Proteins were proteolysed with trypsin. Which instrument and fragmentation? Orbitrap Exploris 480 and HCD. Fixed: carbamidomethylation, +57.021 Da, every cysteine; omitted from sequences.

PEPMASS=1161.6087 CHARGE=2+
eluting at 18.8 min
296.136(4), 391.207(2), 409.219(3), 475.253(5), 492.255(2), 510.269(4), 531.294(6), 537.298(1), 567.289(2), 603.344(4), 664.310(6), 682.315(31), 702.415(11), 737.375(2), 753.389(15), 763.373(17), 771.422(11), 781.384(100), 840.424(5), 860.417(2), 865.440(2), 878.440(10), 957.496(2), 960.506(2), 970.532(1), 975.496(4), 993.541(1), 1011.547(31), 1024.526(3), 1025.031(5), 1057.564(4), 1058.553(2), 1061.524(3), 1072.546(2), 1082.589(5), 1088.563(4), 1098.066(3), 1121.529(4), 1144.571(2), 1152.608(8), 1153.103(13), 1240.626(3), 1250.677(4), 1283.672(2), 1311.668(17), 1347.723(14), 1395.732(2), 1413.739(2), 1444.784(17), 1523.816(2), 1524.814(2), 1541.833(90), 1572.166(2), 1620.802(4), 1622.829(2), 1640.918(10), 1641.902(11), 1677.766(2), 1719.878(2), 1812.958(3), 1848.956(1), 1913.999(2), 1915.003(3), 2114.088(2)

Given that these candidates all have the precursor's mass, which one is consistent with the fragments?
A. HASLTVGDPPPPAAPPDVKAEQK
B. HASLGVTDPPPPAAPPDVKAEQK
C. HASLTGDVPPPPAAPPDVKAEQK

Choose C, HASLTGDVPPPPAAPPDVKAEQK.

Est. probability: 0.99
Assigned peaks: 296.136 (b3+) | 391.207 (b4-H2O+) | 409.219 (b4+) | 475.253 (y4+) | 492.255 (b5-H2O+) | 510.269 (b5+) | 531.294 (int PPPPAA) | 567.289 (b6+) | 603.344 (y5+) | 664.310 (b7-H2O+) | 682.315 (b7+) | 702.415 (y6+) | 753.389 (b16++) | 763.373 (b8-H2O+) | 771.422 (y15++) | 781.384 (b8+) | 860.417 (b9-H2O+) | 878.440 (b9+) | 957.496 (y19++) | 975.496 (b10+) | 993.541 (y9-H2O+) | 1011.547 (y9+) | 1024.526 (b21++) | 1025.031 (b21++ isotope) | 1057.564 (y21++) | 1072.546 (b11+) | 1082.589 (y10+) | 1088.563 (b22++) | 1152.608 (precursor-H2O++) | 1153.103 (precursor-NH3++) | 1240.626 (b13+) | 1250.677 (y12+) | 1283.672 (a14+) | 1311.668 (b14+) | 1347.723 (y13+) | 1444.784 (y14+) | 1523.816 (y15-H2O+) | 1524.814 (y15-NH3+) | 1541.833 (y15+) | 1620.802 (b17+) | 1640.918 (y16+) | 1719.878 (b18+) | 1812.958 (y18+) | 1913.999 (y19+) | 1915.003 (y19+ isotope) | 2114.088 (y21+)